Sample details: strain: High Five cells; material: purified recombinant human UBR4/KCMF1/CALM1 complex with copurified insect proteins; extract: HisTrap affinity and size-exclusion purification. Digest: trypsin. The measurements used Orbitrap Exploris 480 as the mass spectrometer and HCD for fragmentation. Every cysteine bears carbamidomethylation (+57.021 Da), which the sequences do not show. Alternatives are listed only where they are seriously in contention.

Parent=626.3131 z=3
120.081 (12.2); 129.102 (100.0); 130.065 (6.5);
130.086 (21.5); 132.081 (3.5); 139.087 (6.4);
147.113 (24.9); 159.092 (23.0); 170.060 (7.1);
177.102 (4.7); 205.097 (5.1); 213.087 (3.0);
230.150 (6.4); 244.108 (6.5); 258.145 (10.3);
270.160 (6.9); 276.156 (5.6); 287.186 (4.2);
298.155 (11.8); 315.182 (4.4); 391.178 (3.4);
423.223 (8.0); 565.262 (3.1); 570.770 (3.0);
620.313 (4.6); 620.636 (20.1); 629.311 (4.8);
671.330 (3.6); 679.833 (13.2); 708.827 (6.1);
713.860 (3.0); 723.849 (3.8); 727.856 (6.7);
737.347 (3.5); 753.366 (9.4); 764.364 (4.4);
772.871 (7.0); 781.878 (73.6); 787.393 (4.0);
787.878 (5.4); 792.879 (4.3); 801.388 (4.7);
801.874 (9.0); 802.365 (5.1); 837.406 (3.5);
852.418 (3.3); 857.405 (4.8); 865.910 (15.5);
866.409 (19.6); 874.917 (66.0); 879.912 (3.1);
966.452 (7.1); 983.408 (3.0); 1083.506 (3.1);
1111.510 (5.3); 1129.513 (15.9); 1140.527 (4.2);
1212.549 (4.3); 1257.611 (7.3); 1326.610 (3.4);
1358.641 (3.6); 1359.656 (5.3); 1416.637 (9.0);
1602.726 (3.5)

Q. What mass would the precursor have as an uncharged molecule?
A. 1875.917 Da. Working: subtract the proton mass 1.00728 from the m/z, then multiply by 3.

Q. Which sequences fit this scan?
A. KWGFTKYEREEFEK
Estimated confidence: 99%

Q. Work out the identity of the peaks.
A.
147.113 y1+
276.156 y2+
423.223 y3+
837.406 y6+
966.452 y7+
1129.513 y8+
565.262 y8++
1257.611 y9+
629.311 y9++
679.833 y10++
753.366 y11++
781.878 y12++
874.917 y13++
315.182 b2+
620.313 b5+
727.856 b11++
801.388 b12++
865.910 b13++
129.102 y1-H2O+
130.086 y1-NH3+
258.145 y2-H2O+
1111.510 y8-H2O+
772.871 y12-H2O++
866.409 y13-NH3++
298.155 b2-NH3+
792.879 b12-NH3++
857.405 b13-NH3++
287.186 a2+
620.636 p-NH3+++
177.102 internal GF-CO
205.097 internal GF
230.150 internal TK
244.108 internal WG
391.178 internal WGF
120.081 imm(F)
159.092 imm(W)

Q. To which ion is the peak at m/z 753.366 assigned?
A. m/z 753.366, ion y11++, the last 11 residues (FTKYEREEFEK), charge 2+.

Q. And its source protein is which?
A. Large ribosomal subunit protein uL16 (LOC113504531, A0A7E5WQP8), residues 170 to 183.

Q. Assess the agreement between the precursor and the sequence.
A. Error in ppm: +1.0 (calculated m/z 626.3125).

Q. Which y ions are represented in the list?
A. y1, y2, y3, y6, y7, y8, y9, y10, y11, y12 and y13.